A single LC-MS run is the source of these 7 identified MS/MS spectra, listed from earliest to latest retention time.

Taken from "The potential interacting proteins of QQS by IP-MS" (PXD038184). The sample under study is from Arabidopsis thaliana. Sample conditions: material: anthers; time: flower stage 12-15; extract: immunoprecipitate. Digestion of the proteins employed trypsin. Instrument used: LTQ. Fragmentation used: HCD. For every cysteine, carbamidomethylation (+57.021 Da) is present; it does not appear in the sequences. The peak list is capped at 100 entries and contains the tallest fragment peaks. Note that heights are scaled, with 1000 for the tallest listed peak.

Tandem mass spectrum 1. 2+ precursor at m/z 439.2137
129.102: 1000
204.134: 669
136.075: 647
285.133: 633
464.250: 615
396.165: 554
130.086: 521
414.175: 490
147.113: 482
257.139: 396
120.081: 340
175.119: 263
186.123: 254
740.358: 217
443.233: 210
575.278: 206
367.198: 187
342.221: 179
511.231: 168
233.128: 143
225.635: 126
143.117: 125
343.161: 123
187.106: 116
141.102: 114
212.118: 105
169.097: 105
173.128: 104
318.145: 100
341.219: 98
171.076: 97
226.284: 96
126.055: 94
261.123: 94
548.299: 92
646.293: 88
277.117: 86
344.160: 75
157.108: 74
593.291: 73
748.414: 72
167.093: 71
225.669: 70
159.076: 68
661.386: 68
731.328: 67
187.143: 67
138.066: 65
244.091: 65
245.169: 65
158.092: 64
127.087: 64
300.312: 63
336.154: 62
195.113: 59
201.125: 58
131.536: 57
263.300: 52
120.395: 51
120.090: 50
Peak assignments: immonium F = 120.081 | y1-H2O = 129.102 | y1-NH3 = 130.086 | immonium Y = 136.075 | y1 = 147.113 | y2-H2O = 186.123 | y2-NH3 = 187.106 | y2 = 204.134 | PY-CO internal = 233.128 | a2 = 257.139 | PY internal = 261.123 | FE internal = 277.117 | b2 = 285.133 | PYG internal = 318.145 | y3 = 367.198 | b3-H2O = 396.165 | b3 = 414.175 | y4 = 464.250 | b4 = 511.231 | y5-H2O = 575.278 | y5 = 593.291 | b6 = 731.328 | y6 = 740.358
Rank 1: HFEPYGK (secure, 99%)
Formula: C42H56N10O11
Matched intensity: 71%

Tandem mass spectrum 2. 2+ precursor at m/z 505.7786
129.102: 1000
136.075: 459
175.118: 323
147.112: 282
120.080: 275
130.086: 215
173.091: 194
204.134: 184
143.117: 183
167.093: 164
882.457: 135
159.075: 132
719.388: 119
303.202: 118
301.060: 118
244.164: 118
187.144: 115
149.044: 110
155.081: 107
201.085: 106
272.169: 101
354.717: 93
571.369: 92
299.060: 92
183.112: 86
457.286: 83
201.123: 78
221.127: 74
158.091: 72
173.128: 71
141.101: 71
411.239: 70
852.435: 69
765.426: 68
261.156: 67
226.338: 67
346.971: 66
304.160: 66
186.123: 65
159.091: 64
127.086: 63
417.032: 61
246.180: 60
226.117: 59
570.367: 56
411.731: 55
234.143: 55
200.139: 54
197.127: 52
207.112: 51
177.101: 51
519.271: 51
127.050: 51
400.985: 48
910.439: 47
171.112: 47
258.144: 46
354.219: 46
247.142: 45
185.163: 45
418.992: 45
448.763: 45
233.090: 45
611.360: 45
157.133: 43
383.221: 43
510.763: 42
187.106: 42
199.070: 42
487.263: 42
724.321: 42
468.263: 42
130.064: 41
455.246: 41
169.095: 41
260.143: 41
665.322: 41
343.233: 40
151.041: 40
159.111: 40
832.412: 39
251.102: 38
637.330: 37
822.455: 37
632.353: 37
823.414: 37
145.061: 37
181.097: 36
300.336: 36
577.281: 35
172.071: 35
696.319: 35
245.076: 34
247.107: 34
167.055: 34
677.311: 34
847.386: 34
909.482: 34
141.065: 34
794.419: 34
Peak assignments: y1-H2O = 129.102 | y1-NH3 = 130.086 | immonium Y = 136.075 | y1 = 147.112 | y2-H2O = 186.123 | y2-NH3 = 187.106 | y2 = 204.134 | y5 2+ = 260.143 | y3 = 303.202 | y5 = 519.271 | y6 = 632.353 | y7 = 719.388 | y8 = 882.457
Rank 1: KYSLTDVGK (secure, 99%)
Formula: C45H75N11O15
Matched intensity: 32%

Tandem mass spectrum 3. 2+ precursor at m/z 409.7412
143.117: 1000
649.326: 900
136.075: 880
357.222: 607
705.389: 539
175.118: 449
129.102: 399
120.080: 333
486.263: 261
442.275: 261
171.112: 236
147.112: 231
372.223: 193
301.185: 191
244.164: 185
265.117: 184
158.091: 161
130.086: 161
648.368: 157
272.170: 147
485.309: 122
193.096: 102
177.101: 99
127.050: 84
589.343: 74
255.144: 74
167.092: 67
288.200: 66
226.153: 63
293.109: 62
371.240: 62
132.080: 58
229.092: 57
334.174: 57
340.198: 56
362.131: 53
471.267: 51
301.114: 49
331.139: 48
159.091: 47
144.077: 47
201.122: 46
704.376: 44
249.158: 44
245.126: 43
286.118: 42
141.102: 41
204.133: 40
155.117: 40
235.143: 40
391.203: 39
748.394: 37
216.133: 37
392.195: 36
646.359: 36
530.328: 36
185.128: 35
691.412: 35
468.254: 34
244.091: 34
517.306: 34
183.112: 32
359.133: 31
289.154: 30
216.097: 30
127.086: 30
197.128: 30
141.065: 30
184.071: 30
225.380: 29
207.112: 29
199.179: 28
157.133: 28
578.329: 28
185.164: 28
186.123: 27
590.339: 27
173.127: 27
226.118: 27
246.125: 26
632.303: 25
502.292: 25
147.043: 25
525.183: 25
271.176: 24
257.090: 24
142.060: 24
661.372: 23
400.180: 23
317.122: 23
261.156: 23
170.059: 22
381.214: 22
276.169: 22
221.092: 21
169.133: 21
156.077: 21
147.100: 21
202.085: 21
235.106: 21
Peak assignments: y1-H2O = 129.102 | y1-NH3 = 130.086 | immonium Y = 136.075 | a2 = 143.117 | y1 = 147.112 | b2 = 171.112 | AGP internal = 226.118 | y2-H2O = 226.153 | y2 = 244.164 | y3 = 301.185 | b3 = 334.174 | y4 = 372.223 | y5 = 485.309 | y6 = 648.368 | y7 = 705.389
Rank 1: LGYLAGPK (secure, 99%)
Formula: C39H63N9O10
Matched intensity: 42%

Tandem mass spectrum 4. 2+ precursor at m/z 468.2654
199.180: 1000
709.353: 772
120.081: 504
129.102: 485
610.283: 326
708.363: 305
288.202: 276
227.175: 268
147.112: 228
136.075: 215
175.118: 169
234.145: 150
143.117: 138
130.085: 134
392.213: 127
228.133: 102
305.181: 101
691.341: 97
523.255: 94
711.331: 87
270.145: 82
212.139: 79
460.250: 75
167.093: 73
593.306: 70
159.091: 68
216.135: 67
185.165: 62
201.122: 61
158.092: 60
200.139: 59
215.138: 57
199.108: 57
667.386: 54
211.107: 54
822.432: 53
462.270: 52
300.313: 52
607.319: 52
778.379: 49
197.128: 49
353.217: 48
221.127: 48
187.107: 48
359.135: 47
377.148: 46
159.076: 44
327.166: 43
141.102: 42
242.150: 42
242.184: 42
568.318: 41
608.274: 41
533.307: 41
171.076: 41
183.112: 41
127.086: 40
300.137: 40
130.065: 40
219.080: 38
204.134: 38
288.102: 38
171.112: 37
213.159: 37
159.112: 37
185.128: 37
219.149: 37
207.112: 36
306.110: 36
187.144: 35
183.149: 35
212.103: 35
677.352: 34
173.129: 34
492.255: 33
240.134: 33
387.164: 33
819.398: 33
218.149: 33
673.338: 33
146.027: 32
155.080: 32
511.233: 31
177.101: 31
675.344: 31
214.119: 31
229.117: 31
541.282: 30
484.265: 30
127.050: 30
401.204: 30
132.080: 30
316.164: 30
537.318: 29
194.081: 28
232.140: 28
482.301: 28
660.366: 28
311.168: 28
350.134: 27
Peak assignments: y1-H2O = 129.102 | y1-NH3 = 130.085 | y1 = 147.112 | a2 = 199.180 | y2-H2O = 216.135 | b2 = 227.175 | y2 = 234.145 | SMS-H2O internal = 288.102 | y3 = 305.181 | SMS internal = 306.110 | SMSA internal = 377.148 | y4 = 392.213 | y5 = 523.255 | y6 = 610.283 | y7-H2O = 691.341 | y7 = 709.353 | y8 = 822.432
Rank 1: LIVSMSASK (secure, 99%)
Formula: C40H74N10O13S
Matched intensity: 45%

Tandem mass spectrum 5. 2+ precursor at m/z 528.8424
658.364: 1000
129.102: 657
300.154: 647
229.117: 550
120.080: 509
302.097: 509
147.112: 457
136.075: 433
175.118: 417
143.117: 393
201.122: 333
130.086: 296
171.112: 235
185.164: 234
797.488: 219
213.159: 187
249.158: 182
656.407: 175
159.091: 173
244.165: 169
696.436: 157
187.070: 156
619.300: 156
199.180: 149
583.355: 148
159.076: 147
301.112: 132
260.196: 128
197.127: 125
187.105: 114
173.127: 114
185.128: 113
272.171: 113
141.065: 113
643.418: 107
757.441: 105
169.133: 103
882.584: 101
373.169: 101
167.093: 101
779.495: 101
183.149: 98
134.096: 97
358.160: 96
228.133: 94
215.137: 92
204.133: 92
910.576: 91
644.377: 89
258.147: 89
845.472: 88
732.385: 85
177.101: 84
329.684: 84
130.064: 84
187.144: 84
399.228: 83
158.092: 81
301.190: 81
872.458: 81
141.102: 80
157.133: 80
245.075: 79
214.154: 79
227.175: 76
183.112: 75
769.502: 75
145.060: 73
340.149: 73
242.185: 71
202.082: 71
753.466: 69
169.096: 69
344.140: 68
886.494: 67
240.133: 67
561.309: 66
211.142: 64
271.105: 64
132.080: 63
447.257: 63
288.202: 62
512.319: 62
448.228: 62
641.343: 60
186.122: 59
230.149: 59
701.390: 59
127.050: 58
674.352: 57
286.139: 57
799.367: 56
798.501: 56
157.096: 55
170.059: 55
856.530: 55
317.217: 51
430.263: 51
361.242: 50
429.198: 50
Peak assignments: y1-H2O = 129.102 | y1-NH3 = 130.086 | y1 = 147.112 | y2-H2O = 242.185 | y2 = 260.196 | y3 = 361.242 | b3 = 399.228 | b4 = 512.319 | b5 = 583.355 | b6 = 696.436 | b7 = 797.488 | b8 = 910.576
Rank 1: RIEIALTLK (probable, 90%)
Formula: C48H89N13O13
Matched intensity: 17%

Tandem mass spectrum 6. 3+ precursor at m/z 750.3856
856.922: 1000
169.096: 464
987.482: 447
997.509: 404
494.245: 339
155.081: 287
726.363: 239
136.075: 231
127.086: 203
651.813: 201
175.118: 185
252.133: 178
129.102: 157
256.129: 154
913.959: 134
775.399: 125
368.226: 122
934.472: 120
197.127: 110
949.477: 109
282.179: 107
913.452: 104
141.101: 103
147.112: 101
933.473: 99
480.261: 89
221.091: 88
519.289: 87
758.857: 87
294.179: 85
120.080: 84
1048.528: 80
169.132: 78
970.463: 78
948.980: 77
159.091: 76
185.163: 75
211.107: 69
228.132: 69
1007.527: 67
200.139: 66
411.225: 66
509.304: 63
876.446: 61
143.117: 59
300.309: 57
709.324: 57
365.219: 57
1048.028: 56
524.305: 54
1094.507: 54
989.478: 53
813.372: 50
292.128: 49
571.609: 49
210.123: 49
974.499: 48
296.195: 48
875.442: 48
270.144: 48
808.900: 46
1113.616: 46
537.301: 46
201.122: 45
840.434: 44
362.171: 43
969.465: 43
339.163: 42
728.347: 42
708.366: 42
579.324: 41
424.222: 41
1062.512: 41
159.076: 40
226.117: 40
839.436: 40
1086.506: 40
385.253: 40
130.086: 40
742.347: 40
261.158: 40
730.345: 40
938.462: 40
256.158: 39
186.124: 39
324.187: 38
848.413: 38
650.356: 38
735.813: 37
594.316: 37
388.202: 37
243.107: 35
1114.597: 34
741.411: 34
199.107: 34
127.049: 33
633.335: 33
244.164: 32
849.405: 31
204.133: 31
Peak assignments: a2 = 127.086 | PA-CO internal = 141.101 | b2 = 155.081 | PA internal = 169.096 | PV-CO internal = 169.132 | y1 = 175.118 | PV internal = 197.127 | PT internal = 199.107 | LS internal = 201.122 | a3 = 228.132 | TPA-H2O internal = 252.133 | b3 = 256.129 | TPA internal = 270.144 | PAI internal = 282.179 | PVV internal = 296.195 | y6 2+ = 388.202 | b5 = 424.222 | y8 2+ = 494.245 | a6 = 509.304 | b6-H2O = 519.289 | PVVDL internal = 524.305 | b6 = 537.301 | y11 2+ = 651.813 | y12 2+ = 709.324 | y13 2+ = 758.857 | y6 = 775.399 | y15-NH3 2+ = 848.413 | y15 2+ = 856.922 | y16 2+ = 913.452 | y16 2+ 13C = 913.959 | y17 2+ = 948.980 | y17 2+ 13C = 949.477 | y8-H2O = 969.465 | y8-NH3 = 970.463 | y8 = 987.482 | y18 2+ = 997.509 | y19 2+ = 1048.028 | y19 2+ 13C = 1048.528
Rank 1: GPTPAIPVVDLSDPDEESVRR (secure, 99%)
Formula: C96H157N27O35
Matched intensity: 61%
Likely also present: YGANCGPEAVWFK, charge 2, m/z 749.84; its peaks: y1 = 147.112 | b2 = 221.091 | b3 = 292.128 | y2 = 294.179 | y3 = 480.261 | y4 = 579.324 | y8 = 933.473

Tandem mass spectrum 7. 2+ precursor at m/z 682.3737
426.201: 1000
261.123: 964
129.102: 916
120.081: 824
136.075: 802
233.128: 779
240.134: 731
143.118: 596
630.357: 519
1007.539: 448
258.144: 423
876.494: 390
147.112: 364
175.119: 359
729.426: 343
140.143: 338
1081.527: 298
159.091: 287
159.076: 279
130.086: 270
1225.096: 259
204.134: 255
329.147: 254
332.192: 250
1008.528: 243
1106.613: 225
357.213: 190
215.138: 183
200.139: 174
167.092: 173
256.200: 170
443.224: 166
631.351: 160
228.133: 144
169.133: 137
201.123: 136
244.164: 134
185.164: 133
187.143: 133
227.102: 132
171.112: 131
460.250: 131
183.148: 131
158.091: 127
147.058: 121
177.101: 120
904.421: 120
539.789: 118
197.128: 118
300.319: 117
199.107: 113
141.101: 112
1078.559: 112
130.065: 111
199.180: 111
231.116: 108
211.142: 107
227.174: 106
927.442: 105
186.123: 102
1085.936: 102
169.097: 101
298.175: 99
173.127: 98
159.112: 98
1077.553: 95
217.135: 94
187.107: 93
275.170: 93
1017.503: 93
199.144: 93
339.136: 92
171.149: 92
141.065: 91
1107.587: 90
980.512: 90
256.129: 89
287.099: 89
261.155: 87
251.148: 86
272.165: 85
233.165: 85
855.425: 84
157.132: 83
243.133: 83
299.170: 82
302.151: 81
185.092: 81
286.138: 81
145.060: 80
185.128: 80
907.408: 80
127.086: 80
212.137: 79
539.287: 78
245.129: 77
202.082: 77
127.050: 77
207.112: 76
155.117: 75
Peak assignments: immonium F = 120.081 | y1-H2O = 129.102 | y1-NH3 = 130.086 | b2-H2O = 141.065 | y1 = 147.112 | b2 = 159.076 | y2-H2O = 186.123 | y2-NH3 = 187.107 | y2 = 204.134 | b3-H2O = 240.134 | b3 = 258.144 | y3 = 275.170 | GLQ internal = 299.170 | y4 = 332.192 | b4 = 357.213 | y5-NH3 = 443.224 | y5 = 460.250 | y7 = 630.357 | y8 = 729.426 | y9 = 876.494 | y10 = 1007.539 | y11 = 1106.613
Rank 1: ASVVMFVGLQGAGK (secure, 99%)
Formula: C61H102N16O17S
Matched intensity: 35%